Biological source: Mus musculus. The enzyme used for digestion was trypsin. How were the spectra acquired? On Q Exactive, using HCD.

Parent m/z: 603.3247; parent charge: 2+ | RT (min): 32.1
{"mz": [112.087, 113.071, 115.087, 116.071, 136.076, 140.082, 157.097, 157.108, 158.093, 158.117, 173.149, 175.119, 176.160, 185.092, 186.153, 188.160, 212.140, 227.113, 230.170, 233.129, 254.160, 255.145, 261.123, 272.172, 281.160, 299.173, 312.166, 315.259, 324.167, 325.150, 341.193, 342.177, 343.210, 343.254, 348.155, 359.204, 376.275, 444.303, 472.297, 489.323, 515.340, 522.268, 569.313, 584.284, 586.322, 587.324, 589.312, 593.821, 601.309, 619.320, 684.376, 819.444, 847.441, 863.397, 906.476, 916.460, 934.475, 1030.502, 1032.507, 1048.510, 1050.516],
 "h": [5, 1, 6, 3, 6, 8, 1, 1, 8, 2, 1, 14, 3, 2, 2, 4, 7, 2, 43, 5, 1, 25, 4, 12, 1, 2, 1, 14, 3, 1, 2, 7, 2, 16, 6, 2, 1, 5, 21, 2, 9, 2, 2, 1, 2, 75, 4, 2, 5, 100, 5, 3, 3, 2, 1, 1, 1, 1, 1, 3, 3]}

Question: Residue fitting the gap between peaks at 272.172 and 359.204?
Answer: The residue matching the gap of 87.032 is serine (S), residue mass 87.032.

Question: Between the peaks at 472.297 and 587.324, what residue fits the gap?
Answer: That is a gap of 115.027, so it matches aspartate (D) (residue mass 115.027).

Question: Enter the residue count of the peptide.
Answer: A total of 8 residues.

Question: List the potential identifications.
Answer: [+229.1629]-IEDPYSPR (0.99)

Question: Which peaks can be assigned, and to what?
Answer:
112.087 → R-NH3 immonium
136.076 → Y immonium
157.097 → SP-CO internal
157.108 → y(1)-H2O
158.093 → y(1)-NH3
175.119 → y(1)
185.092 → SP internal
230.170 → cleaved tag
233.129 → PY-CO internal
254.160 → y(2)-H2O
255.145 → y(2)-NH3
261.123 → PY internal
272.172 → y(2)
315.259 → a(1)
341.193 → y(3)-H2O
342.177 → y(3)-NH3
343.254 → b(1)
348.155 → PYS internal
359.204 → y(3)
444.303 → a(2)
472.297 → b(2)
522.268 → y(4)
569.313 → b(3)-H2O
587.324 → b(3)
601.309 → y(5)-H2O
619.320 → y(5)
684.376 → b(4)
819.444 → a(5)
847.441 → b(5)
863.397 → y(7)
906.476 → a(6)
916.460 → b(6)-H2O
934.475 → b(6)